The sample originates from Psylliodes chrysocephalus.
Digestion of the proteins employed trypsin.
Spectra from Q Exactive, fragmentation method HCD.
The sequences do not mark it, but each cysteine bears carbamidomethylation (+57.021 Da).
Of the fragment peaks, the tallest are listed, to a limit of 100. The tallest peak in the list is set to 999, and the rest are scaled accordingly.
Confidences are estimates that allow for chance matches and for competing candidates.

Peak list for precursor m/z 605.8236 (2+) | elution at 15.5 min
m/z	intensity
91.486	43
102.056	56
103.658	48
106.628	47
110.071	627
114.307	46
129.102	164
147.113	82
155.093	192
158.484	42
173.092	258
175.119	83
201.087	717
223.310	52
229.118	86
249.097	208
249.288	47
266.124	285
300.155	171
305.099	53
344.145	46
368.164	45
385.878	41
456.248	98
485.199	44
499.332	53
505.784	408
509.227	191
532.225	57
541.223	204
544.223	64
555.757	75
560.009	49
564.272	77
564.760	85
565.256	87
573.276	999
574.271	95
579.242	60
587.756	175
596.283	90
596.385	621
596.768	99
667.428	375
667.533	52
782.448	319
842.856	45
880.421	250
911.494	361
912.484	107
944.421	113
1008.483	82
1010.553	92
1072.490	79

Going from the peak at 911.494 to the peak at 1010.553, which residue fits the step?
The difference is 99.059, which corresponds to valine (V), residue mass 99.068.

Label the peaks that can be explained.
175.119 → y1
499.332 → y4
596.385 → y5
667.428 → y6
782.448 → y7
911.494 → y8
456.248 → y8²⁺
1010.553 → y9
505.784 → y9²⁺
201.087 → b2
300.155 → b3
544.223 → b5
173.092 → a2
229.118 → EV internal
344.145 → VED internal
102.056 → imm(E)

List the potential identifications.
AEVEDAPPVKR (confidence 99%)

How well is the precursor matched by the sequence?
Calc. m/z 605.8250, error -2.2 ppm.

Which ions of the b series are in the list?
b2, b3 and b5.

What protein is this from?
BZIP domain-containing protein (PSYICH_LOCUS3267, A0A9P0GA33), residues 28 to 38.

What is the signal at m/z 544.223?
Identity of m/z 544.223: b5 - the first 5 residues (AEVED), charge 1+.